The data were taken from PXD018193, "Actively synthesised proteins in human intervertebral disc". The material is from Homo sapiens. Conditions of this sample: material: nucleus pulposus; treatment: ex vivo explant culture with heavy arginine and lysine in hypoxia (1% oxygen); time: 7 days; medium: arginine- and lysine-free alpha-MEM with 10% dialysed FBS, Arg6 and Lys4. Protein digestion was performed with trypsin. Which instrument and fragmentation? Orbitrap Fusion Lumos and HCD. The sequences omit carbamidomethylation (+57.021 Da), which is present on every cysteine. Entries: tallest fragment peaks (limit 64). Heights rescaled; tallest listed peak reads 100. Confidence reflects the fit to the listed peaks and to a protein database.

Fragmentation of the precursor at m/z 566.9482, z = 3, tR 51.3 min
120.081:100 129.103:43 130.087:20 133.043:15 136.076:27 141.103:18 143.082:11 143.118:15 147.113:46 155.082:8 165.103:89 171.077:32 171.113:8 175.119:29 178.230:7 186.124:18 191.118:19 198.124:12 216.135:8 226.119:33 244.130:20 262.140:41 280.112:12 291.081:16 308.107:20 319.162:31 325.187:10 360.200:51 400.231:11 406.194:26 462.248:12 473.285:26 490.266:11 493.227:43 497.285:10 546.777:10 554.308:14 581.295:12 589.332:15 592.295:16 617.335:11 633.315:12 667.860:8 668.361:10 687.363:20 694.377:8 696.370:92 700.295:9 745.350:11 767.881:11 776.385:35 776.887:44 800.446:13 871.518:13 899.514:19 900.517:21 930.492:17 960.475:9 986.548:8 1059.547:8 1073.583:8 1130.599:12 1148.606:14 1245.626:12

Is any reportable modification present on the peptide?
The answer is yes: deamidation on N15.

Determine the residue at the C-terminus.
K, that is, lysine.

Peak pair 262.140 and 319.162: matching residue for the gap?
A difference of 57.022 is observed; it matches glycine (G), residue mass 57.021.

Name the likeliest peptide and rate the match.
- FCGTFRPGALVSSGN(deam)K, 0.98

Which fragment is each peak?
y1 at 147.11, y2 at 262.14, y3 at 319.16, y4 at 406.19, y5 at 493.23, y6 at 592.30, y10 at 930.49, y12^2 at 617.34, y13^2 at 667.86, y14^2 at 696.37, y15^2 at 776.39, b2 at 308.11, y1-18 at 129.10, y1-17 at 130.09, y2-18 at 244.13, y7-18 at 687.36, a2 at 280.11, internal-PGA at 226.12, internal-GTFR at 462.25, Imm-F at 120.08, Imm-C(cam) at 133.04, y13^2+i at 668.36, y15^2+i at 776.89

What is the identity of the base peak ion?
The signal at m/z 120.081 corresponds to Imm-F, namely the immonium ion of phenylalanine.

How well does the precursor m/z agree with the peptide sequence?
Using the theoretical m/z of 566.9471, one obtains an error of +1.9 ppm.

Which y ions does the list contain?
y1, y2, y3, y4, y5, y6, y10, y12, y13, y14 and y15.